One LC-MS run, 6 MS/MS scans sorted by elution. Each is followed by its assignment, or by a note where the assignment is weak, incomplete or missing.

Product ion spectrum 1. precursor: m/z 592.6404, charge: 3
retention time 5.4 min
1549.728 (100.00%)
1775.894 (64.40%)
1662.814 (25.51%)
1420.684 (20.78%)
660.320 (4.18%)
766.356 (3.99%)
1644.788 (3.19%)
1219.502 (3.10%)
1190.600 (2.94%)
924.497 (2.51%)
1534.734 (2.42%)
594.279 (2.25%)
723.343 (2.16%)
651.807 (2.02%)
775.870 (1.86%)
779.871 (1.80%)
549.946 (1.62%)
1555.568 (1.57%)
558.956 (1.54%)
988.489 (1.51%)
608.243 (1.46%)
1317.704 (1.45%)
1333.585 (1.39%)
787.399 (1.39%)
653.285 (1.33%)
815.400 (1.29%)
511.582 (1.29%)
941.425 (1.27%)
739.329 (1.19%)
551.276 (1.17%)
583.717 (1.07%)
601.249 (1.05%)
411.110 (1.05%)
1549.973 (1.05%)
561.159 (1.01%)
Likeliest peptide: LIETQ[Deamidated]HEHQAEQLAK
Estimated probability: 0.85
Runners-up: LIETQHEHQ[Deamidated]AEQLAK (0.05); LIETQHEHQAEQ[Deamidated]LAK (0.05)
Localization is not certain.
Bond coverage: 9 of 14 | Precursor neutral mass: 1774.899 Da
Fragment assignments, taking the likeliest candidate: 651.807 (y11-NH3 2+), 660.320 (y11 2+), 723.343 (b12 2+), 766.356 (y13-H2O 2+), 779.871 (b13 2+), 815.400 (b14 2+), 924.497 (y8), 1190.600 (y10), 1420.684 (y12), 1549.728 (y13), 1644.788 (y14-H2O), 1662.814 (y14), 1775.894 (p)

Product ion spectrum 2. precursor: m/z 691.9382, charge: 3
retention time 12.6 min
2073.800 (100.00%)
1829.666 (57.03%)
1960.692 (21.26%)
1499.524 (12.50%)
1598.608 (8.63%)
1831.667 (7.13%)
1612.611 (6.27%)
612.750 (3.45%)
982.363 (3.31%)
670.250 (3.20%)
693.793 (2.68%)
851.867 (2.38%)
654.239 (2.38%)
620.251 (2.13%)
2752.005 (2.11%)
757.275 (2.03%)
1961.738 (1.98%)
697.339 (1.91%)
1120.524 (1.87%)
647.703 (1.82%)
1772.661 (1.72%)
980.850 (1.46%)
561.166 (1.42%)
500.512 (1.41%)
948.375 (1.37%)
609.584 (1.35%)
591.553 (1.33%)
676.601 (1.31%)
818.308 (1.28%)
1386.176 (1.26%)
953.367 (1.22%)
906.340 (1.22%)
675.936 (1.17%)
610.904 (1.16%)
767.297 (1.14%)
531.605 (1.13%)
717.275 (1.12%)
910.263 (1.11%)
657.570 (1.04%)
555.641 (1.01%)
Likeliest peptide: IMGC[Carbamidomethyl]VC[Propionamide]DGGYEGHDC[Carbamidomethyl]SSR
Estimated probability: 0.40
Runners-up: n/a
Precursor neutral mass: 2072.793 Da
Fragment assignments: 591.553 (y15 3+), 612.750 (y11 2+), 654.239 (y17 3+), 670.250 (y12 2+), 717.275 (b6-H2O), 757.275 (y13 2+), 818.308 (y7), 906.340 (y16-H2O 2+), 980.850 (y17 2+), 1612.611 (y14), 1772.661 (y15), 1829.666 (y16), 1960.692 (y17), 2073.800 (p)

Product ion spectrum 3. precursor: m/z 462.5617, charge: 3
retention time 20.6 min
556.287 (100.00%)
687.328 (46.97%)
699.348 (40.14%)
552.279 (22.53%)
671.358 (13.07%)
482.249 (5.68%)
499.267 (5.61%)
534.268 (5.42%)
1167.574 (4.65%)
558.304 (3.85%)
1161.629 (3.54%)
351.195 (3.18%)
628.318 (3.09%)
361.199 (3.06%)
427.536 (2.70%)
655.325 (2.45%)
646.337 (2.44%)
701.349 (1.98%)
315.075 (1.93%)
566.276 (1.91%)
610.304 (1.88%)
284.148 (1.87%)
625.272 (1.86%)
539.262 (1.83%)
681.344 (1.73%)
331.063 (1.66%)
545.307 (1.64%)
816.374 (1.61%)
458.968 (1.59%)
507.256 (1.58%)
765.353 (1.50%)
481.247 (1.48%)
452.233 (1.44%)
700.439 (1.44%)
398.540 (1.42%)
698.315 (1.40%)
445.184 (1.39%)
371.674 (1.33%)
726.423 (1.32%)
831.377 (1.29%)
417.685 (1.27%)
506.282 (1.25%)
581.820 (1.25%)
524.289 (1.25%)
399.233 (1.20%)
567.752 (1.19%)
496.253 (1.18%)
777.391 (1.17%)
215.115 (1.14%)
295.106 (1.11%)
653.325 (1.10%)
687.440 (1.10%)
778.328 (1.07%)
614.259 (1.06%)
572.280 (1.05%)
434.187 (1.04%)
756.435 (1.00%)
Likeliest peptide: LHETAFMGN[Ammonia-loss]GLGR
Estimated probability: 0.35
Runners-up: n/a
Precursor neutral mass: 1384.663 Da
Fragment assignments: 215.115 (y2-NH3), 481.247 (b4), 499.267 (y5), 524.289 (a5), 534.268 (b5-H2O), 539.262 (y6-NH3), 552.279 (b5), 556.287 (y6), 671.358 (a6), 681.344 (b6-H2O), 687.328 (y7), 699.348 (b6)

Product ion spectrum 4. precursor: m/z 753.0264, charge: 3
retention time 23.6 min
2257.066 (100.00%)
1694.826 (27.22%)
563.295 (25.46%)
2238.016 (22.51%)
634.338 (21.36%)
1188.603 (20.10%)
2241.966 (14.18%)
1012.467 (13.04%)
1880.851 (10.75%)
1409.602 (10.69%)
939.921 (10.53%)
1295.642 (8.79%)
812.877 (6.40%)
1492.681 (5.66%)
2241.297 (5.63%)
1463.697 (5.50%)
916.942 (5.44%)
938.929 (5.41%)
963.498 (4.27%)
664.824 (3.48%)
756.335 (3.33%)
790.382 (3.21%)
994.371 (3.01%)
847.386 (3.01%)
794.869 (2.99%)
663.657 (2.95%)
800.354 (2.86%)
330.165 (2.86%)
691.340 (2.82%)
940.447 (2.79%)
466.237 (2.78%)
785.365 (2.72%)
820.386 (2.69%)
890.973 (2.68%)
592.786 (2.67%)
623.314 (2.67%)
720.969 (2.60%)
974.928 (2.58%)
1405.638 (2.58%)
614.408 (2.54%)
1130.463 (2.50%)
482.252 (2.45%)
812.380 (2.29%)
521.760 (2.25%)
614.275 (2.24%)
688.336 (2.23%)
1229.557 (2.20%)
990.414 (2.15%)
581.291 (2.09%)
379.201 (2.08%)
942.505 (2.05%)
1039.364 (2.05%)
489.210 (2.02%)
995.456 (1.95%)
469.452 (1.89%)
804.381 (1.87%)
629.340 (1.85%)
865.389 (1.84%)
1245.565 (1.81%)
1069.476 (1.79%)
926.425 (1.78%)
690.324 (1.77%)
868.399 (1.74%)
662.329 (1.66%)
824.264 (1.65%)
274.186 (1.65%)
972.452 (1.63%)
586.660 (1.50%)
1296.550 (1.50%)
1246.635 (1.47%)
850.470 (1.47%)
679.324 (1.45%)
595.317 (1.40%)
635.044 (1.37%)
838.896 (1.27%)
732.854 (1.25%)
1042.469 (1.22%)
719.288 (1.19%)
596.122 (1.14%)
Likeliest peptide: none found
Precursor neutral mass: 2256.057 Da

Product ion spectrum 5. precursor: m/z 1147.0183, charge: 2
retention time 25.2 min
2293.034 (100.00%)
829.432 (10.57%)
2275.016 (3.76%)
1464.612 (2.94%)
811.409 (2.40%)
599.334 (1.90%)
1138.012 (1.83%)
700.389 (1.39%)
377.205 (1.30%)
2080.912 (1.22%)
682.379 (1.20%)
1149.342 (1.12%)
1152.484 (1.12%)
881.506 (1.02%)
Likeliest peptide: LVDLSATEPTDSNN[Deamidated]DDEVETK
Estimated probability: 0.25
Runners-up: LVDLSATEPTDSN[Deamidated]NDDEVETK (0.25)
Localization is not certain.
Precursor neutral mass: 2292.022 Da
Fragment assignments, taking the likeliest candidate: 377.205 (y3), 599.334 (b6), 682.379 (b7-H2O), 700.389 (b7), 811.409 (b8-H2O), 829.432 (b8), 1138.012 (p-H2O 2+), 1464.612 (y13), 2293.034 (p)

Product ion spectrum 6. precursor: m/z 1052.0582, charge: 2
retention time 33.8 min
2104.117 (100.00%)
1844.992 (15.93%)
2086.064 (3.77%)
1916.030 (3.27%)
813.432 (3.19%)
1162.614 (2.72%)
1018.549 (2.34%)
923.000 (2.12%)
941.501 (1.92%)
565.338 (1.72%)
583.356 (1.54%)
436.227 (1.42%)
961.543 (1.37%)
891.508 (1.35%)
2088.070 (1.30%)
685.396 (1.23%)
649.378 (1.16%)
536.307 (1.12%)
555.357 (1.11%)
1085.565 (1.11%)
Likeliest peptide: TSAPLLTEQGSGAEILVTGMK
Estimated probability: 0.90
Runners-up: n/a
Bond coverage: 6 of 20 | Precursor neutral mass: 2102.102 Da | Termini: one end was not made by the enzyme
Fragment assignments: 436.227 (y4), 555.357 (a6), 565.338 (b6-H2O), 583.356 (b6), 813.432 (b8), 941.501 (b9), 961.543 (y9), 1018.549 (y10), 1085.565 (b11), 1162.614 (y12)

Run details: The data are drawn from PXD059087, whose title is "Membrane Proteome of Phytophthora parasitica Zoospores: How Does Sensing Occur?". Sample organism: Phytophthora nicotianae. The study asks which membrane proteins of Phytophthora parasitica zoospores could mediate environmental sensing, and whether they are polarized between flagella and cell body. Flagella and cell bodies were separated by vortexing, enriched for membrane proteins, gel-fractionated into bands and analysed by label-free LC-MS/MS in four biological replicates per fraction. Sample details: material: zoospore flagella membrane fraction; time: zoospore stage; medium: V8 liquid medium, then 2% water agar for 7 days, zoospores released in water; extract: membrane-enriched (Mem-PER), SDS-PAGE gel band in-gel tryptic digest. The protease used was trypsin. Run on timsTOF Pro.